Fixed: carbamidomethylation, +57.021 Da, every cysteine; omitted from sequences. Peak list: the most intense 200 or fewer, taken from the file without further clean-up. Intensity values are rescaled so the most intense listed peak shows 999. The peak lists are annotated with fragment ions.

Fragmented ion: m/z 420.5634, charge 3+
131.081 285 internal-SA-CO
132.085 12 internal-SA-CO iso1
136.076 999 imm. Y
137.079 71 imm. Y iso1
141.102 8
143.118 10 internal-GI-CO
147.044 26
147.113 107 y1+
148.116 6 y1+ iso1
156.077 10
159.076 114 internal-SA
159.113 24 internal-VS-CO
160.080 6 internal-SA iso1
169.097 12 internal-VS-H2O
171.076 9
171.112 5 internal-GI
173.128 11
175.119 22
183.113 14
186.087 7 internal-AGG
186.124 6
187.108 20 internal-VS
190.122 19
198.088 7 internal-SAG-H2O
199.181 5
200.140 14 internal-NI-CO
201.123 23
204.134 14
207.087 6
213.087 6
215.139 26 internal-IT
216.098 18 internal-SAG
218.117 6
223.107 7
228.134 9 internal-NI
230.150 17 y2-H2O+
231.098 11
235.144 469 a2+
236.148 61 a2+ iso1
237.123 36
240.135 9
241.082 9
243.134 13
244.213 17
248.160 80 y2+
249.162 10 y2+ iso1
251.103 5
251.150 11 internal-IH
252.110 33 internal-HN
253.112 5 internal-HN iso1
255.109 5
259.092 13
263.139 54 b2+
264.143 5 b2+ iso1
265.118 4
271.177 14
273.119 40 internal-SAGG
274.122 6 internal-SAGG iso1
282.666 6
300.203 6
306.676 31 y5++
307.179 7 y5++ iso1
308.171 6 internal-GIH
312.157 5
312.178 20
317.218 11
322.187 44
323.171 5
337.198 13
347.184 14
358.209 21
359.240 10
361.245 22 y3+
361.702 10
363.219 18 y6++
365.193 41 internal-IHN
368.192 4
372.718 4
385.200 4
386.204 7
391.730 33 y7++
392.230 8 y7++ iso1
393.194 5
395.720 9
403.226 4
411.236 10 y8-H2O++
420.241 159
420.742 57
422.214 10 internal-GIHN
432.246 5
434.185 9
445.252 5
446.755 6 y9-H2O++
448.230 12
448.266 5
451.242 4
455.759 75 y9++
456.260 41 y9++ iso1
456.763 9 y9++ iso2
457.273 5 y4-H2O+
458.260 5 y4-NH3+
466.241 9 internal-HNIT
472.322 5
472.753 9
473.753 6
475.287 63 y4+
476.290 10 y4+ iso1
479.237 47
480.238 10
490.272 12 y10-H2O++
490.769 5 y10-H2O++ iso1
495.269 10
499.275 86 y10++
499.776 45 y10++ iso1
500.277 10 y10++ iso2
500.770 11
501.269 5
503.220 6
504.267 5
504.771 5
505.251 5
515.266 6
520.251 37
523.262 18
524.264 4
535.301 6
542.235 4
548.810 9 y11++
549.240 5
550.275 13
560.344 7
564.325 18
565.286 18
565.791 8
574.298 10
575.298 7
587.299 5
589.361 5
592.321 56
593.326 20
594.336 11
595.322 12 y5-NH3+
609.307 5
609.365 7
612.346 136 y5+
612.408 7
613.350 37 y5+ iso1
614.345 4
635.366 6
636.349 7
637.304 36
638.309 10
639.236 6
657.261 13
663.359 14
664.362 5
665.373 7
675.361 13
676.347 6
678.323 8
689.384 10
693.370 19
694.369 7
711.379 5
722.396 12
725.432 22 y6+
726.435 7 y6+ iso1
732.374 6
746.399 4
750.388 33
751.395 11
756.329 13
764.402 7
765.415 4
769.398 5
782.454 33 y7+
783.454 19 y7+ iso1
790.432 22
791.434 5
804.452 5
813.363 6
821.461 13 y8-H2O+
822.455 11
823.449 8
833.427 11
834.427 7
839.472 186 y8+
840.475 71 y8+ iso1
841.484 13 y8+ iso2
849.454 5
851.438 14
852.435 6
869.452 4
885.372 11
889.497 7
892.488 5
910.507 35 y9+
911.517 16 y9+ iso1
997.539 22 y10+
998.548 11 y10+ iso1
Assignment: YVSAGGIHNITK
Confidence: 99%
Chemical formula: C56H90N16O17
Mass error: +1.1 ppm
Bonds covered: 11 of 11
Source protein: 60S ribosomal protein L18a (EHI_035600, C4LXZ0)
Protein positions: 77-88
Protein's organism: Entamoeba histolytica
Precursor neutral mass: 1258.668 Da

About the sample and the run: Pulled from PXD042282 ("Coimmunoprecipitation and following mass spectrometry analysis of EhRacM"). Source species: Entamoeba histolytica HM-1:IMSS. Conditions of this sample: strain: HM-1:IMSS; material: trophozoites; genotype: HA-EhRacM overexpression; treatment: DSP crosslinking; medium: BIS medium; extract: anti-HA co-immunoprecipitation eluate. Digestion enzyme: trypsin. Spectra were acquired on Orbitrap Fusion Lumos.